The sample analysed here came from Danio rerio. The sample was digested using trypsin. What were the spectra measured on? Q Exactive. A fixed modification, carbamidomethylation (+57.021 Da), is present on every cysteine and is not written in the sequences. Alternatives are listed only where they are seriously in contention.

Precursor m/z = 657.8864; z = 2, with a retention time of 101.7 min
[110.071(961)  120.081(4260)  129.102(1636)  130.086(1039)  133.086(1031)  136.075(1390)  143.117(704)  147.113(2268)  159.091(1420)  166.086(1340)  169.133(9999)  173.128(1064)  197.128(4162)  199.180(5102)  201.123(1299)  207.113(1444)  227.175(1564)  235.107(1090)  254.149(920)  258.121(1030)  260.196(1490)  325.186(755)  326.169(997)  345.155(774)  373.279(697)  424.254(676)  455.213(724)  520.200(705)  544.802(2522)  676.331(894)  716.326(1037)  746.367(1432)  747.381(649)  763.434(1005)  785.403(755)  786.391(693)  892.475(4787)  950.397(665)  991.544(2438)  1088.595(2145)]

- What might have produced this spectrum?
    LLPVEENFLLK | 0.99

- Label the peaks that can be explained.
  y1 +K = 147.113 | y2 +L = 260.196 | y3 +L = 373.279 | y6 +ENF = 763.434 | y7 +E = 892.475 | y8 +V = 991.544 | y9 +P = 1088.595 | y9²⁺ = 544.802 | b2 +LL = 227.175 | y1-H2O = 129.102 | y1-NH3 = 130.086 | a2 = 199.180 | internal PV-CO = 169.133 | internal PV = 197.128 | internal PVE = 326.169 | internal PVEE = 455.213 | internal EENF = 520.200 | internal PVEENF = 716.326 | imm(F) = 120.081

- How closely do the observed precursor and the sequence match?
  m/z (calc) = 657.8870; error = -0.9 ppm.